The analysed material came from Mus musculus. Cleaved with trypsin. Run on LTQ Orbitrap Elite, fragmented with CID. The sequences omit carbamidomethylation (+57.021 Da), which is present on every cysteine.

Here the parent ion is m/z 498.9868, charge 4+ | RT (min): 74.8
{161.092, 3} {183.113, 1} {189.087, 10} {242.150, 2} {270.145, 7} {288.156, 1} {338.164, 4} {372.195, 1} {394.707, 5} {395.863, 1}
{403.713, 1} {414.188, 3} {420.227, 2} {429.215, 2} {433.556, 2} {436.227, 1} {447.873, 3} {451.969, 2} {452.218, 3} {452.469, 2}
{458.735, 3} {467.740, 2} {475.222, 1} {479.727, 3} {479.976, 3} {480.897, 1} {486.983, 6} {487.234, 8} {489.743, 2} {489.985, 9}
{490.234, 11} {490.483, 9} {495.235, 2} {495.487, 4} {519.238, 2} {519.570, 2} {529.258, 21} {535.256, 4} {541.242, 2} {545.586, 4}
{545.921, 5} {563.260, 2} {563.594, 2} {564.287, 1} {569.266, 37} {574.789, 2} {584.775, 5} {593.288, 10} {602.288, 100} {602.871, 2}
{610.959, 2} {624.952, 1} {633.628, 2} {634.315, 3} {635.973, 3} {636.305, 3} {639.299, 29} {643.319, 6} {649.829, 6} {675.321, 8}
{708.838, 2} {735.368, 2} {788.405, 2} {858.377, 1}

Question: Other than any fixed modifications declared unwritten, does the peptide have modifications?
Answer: No modification to report.

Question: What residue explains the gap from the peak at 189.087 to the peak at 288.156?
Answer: The difference is 99.069, which corresponds to valine (V), residue mass 99.068.

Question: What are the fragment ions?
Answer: 420.227 [y3 +CLK] | 535.256 [y4 +D] | 735.368 [y6 +TV] | 574.789 [y9^2 +RQE] | 643.319 [y10^2 +H] | 429.215 [y10^3] | 708.838 [y11^2 +M] | 545.586 [y13^3 +SM] | 569.266 [y14^3 +A] | 602.288 [y15^3 +V] | 451.969 [y15^4] | 635.973 [y16^3 +T] | 189.087 [b2 +ST] | 288.156 [b3 +V] | 270.145 [b3-H2O] | 161.092 [a2] | 452.218 [y15^4 isotope] | 452.469 [y15^4 2nd isotope] | 545.921 [y13^3 isotope] | 636.305 [y16^3 isotope]

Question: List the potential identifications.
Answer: STVASMMHRQETVDCLK [99%]